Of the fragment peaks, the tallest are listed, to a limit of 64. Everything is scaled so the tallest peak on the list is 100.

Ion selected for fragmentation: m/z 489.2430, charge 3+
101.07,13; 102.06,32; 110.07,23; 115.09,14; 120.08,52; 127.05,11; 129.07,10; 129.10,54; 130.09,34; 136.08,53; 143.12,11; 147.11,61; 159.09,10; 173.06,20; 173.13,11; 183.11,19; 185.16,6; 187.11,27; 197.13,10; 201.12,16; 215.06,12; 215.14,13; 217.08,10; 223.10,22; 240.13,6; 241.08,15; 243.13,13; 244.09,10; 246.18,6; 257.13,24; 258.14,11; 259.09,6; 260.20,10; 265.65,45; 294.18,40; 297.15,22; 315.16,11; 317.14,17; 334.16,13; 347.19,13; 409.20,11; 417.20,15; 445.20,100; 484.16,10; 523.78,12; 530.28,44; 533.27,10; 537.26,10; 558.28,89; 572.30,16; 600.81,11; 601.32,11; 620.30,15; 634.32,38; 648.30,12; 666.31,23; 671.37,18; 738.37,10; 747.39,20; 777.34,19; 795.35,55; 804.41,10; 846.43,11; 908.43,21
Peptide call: RC[+57.0215]QILEEQDFK
P(correct): 99%
Runners-up: none found
Modified residues: carbamidomethylation on C2
Monoisotopic mass: 1464.7031 Da
Precursor error: +2.8 ppm
Share of listed intensity explained: 57%
Peaks accounted for:
- 147.11: y1+
- 294.18: y2+
- 409.20: y3+
- 537.26: y4+
- 666.31: y5+
- 795.35: y6+
- 908.43: y7+
- 317.14: b2+
- 445.20: b3+
- 223.10: b3++
- 558.28: b4+
- 671.37: b5+
- 129.10: y1-H2O+
- 130.09: y1-NH3+
- 648.30: y5-H2O+
- 777.34: y6-H2O+
- 417.20: a3+
- 530.28: a4+
- 215.14: LE-CO internal
- 241.08: EE-H2O internal
- 243.13: LE internal
- 244.09: QD internal
- 259.09: EE internal
- 101.07: immonium Q
- 102.06: immonium E
- 120.08: immonium F

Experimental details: The sample material stems from Homo sapiens. Sample details: material: colorectal tissue, microdissected cells (FFPE); clinical group: normal mucosa. The proteins were cleaved with trypsin. MS2 fragmentation method: HCD.